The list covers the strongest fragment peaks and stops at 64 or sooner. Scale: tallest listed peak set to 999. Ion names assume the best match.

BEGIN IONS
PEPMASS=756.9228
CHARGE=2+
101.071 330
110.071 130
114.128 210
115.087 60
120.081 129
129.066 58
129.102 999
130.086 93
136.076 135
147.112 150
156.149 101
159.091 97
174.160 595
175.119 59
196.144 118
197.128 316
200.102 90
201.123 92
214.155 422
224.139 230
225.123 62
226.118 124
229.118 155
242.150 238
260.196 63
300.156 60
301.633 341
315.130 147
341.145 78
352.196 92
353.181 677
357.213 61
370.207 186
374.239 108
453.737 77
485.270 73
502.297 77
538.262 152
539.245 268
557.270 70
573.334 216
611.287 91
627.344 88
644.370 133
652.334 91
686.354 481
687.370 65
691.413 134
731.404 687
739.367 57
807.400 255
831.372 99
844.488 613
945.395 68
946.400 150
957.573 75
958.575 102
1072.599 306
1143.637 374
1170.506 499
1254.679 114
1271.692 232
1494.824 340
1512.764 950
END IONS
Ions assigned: y1-H2O at 129.102, y7 at 731.404, b3-NH3 at 353.181, y8 at 844.488, a2 at 214.155, y11 at 1143.637, a1 at 101.071, y10 at 1072.599, b5-NH3 at 539.245, b2 at 242.150, y12 at 1271.692, b2-H2O at 224.139, y5 at 573.334, b3 at 370.207, internal-DI at 229.118, b5-H2O at 538.262, y1 at 147.112, internal-QAD at 315.130, y6 at 644.370, y3 at 374.239, y1-NH3 at 130.086, internal-LS at 201.123, b3-H2O at 352.196, b6-NH3 at 652.334, internal-QA at 200.102, y6-NH3 at 627.344, y4 at 502.297, y9 at 957.573, y4-NH3 at 485.270, y2 at 260.196, b2-NH3 at 225.123, y3-NH3 at 357.213, internal-ADI at 300.156
Interpretation: QLQADILSAAQNLK - high, 99%
Theoretical neutral mass: 1511.8308 Da
Precursor mass error: +0.2 ppm
Protein: Transmembrane protein 119 (tmem119.L, A0A974E171)
Location: 159-172
Taxon: Xenopus laevis
Order not fixed by the main ion series: Q1-L2

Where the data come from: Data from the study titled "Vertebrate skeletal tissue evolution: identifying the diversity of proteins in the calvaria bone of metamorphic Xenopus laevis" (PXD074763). The sample was obtained from Xenopus laevis. Sample conditions: material: calvaria bone (frontoparietal); time: stage NF60 (metamorphic tadpole). Enzyme: trypsin. For these measurements the instrument was Q Exactive HF-X. Where isotope peaks gave a fragment's charge, it was converted to its singly charged m/z.